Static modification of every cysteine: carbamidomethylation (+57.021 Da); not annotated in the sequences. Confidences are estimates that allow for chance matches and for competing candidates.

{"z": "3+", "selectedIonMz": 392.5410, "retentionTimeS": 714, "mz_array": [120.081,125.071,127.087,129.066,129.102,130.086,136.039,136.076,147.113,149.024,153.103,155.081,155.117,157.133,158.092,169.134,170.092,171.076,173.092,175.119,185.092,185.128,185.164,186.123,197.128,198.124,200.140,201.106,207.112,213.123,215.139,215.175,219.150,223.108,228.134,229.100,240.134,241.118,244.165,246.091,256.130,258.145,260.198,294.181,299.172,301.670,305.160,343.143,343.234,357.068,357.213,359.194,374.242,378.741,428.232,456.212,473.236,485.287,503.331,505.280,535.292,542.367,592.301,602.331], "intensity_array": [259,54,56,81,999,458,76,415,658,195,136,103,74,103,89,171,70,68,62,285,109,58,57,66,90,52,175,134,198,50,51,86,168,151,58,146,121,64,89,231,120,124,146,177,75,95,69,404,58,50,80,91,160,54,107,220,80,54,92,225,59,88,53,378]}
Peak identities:
m/z 129.102: y1-H2O
m/z 130.086: y1-NH3
m/z 147.113: y1
m/z 240.134: b2-H2O
m/z 241.118: b2-NH3
m/z 258.145: b2
m/z 260.198: y2
m/z 301.670: y5(2+)
m/z 343.143: int(PMN)
m/z 357.213: y3-NH3
m/z 359.194: b3
m/z 374.242: y3
m/z 456.212: b4-NH3
m/z 473.236: b4
m/z 505.280: y4
m/z 602.331: y5
Plausible peptides: {"KETNTPMNIK": "99%"}
Modified residues: none; Elemental formula: C49H86N14O17S; Calculated mass: 1174.6016 Da; Precursor error: -0.4 ppm; Intensity explained: 45%; Backbone bonds with an ion: 8 of 9; Neutral mass: 1174.601 Da

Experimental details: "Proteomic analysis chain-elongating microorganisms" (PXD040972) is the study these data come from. The sample: organism: Clostridium kluyveri-dominated enrichment culture; material: cell pellet; medium: mineral medium. Peptides were produced with trypsin as the protease. The fragmentation method was HCD, and the measurements were made on Q Exactive.